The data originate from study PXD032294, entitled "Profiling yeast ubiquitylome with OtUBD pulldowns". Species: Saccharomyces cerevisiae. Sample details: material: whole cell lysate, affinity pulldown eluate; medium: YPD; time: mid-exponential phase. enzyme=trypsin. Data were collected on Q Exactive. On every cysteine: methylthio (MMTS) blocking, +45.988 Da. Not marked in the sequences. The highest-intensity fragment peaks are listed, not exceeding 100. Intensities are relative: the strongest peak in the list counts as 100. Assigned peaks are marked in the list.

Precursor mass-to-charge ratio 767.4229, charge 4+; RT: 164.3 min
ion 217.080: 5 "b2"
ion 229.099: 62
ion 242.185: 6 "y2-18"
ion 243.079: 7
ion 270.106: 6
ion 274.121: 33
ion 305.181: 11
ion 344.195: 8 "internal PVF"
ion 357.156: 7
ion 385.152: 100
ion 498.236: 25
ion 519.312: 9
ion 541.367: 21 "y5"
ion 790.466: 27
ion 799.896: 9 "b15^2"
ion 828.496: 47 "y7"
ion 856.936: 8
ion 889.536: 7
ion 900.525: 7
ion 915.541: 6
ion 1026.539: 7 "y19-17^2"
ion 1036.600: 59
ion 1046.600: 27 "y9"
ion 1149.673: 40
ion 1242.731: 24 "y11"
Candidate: SELKPSLDKGDVVDDIIPVFAPW(kyn)PALLK (0.40)
Neutral mass: 3065.662 Da